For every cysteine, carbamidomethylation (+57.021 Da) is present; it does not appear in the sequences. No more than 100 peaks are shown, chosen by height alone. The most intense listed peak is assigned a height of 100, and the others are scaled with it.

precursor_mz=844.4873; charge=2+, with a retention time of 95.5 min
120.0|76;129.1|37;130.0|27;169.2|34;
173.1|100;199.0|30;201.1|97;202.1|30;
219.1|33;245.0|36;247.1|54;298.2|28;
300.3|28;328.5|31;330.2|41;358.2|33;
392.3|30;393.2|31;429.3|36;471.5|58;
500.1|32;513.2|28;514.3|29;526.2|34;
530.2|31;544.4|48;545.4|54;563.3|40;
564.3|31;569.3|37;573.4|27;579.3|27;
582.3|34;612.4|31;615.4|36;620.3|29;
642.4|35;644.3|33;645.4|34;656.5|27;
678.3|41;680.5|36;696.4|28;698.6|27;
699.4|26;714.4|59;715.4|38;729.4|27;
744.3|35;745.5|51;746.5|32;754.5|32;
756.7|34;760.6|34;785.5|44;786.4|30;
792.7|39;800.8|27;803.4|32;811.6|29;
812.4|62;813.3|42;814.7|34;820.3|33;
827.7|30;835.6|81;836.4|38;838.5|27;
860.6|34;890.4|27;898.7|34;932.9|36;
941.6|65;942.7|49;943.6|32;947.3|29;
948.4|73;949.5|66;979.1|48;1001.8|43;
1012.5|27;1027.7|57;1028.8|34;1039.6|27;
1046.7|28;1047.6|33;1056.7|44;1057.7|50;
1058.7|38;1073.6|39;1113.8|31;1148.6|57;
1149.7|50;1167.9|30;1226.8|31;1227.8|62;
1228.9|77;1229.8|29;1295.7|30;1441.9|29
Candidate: FVLTSIELAVAQATPK (almost certain, 99%)
Modified residues: none | Mass error: +2.6 ppm | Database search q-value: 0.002 | Protein: O-acyltransferase WSD1 C-terminal domain-containing protein (TGME49_255980, S8GBI9) | Residues: 511-526 | Organism: Toxoplasma gondii | Precursor neutral mass: 1686.960 Da
Marked peaks: 835.6 p-H2O²⁺, 1227.8 y12, 714.4 y7, 1027.7 y10, 247.1 b2, 544.4 y5, 785.5 y8, 1073.6 b10, 615.4 y6, 1028.8 y10+i, 898.7 y9, 219.1 a2, 514.3 y10²⁺, 1441.9 y14, 696.4 y7-H2O

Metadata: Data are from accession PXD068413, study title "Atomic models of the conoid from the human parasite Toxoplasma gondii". The specimen is from Toxoplasma gondii. Proteins were subjected to digestion with trypsin. Spectrometer: Orbitrap Eclipse. Fragments were measured at unit resolution, so match them within 0.5 m/z.